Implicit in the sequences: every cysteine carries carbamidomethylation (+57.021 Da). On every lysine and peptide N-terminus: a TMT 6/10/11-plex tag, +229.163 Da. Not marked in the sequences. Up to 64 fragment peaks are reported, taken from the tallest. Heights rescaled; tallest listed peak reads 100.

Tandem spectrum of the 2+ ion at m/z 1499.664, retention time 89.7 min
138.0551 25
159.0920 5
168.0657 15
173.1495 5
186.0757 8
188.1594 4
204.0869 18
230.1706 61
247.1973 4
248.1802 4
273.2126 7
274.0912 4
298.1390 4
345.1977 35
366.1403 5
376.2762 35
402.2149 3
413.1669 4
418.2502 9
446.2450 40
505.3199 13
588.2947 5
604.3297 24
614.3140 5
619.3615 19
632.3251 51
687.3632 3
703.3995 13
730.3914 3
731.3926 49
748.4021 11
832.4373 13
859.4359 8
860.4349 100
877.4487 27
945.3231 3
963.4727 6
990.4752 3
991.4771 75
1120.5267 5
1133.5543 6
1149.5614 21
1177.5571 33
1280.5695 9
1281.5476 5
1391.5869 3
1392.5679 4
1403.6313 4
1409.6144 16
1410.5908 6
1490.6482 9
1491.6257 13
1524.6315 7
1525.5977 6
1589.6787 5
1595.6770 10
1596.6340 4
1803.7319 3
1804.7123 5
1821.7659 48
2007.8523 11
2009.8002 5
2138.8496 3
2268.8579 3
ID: DTWVEMWPEADECQDEENEK
Confidence in the match: 0.99
Alternative assignments: none
Calculated mass: 2997.3050 Da
Intensity explained: 80%
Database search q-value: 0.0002
Protein match: Complement C3 (C3, A0A8C0NYP3)
Organism: Canis lupus
Order taken from the database: P8-E9, Q14-D15
Ions assigned: immonium W at 159.0920; tag ion at 230.1706; PEA internal at 298.1390; b_1 at 345.1977; y_1 at 376.2762; PEAD internal at 413.1669; a_2 at 418.2502; b_2 at 446.2450; y_2 at 505.3199; a_3 at 604.3297; b_3-18 at 614.3140; y_3 at 619.3615; b_3 at 632.3251; a_4 at 703.3995; y_4-18 at 730.3914; b_4 at 731.3926; y_4 at 748.4021; a_5 at 832.4373; y_5-18 at 859.4359; b_5 at 860.4349; y_5 at 877.4487; b_6 at 991.4771; y_7 at 1120.5267; a_7 at 1149.5614; b_7 at 1177.5571; y_8 at 1280.5695; y_9-18 at 1391.5869; y_9-17 at 1392.5679; y_9 at 1409.6144; p-18^2 at 1490.6482; y_10 at 1524.6315; y_11 at 1595.6770; y_13 at 1821.7659; y_14 at 2007.8523

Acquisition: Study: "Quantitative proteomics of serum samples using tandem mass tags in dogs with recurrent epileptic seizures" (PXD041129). Source organism: Canis lupus. The sample: material: serum. The peptides come from proteins digested with trypsin. Acquired on Q Exactive.